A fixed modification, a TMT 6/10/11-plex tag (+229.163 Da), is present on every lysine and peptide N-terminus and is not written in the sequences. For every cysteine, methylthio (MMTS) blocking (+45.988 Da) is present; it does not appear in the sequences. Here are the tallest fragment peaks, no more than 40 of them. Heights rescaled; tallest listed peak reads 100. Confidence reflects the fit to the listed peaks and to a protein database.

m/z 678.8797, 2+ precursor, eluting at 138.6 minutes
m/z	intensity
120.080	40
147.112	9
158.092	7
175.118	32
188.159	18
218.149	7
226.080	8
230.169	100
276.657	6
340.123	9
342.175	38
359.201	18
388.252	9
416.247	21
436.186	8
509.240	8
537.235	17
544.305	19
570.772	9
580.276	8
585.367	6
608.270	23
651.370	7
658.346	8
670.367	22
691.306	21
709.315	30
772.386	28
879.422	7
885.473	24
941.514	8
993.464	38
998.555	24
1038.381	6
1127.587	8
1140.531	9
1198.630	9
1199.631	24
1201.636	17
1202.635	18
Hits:
* WQNNLLPSR 99%
Mods: only the fixed ones; Molecular formula: C58[13C]4H98N17[15N]O16; Precursor mass error: -4.7 ppm; Explained intensity: 50%; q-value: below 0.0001; Neutral mass: 1355.745 Da; Residues the ladder does not order: P7-S8
Assignments: y1 175.118, y3 359.201, y5 585.367, y8 941.514, b1 416.247, b2 544.305, b3 658.346, b4 772.386, b5 885.473, b6 998.555, y1-NH3 158.092, y3-NH3 342.175, a1 388.252, precursor-NH3²⁺ 670.367, whole tag 230.169

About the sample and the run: Species in the dataset: Mus musculus and Rattus norvegicus. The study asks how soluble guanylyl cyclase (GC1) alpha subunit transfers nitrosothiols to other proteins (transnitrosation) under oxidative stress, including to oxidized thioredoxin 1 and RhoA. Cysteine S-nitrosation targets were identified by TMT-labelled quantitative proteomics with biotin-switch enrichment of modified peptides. Enzyme: trypsin. Recorded on Q Exactive HF.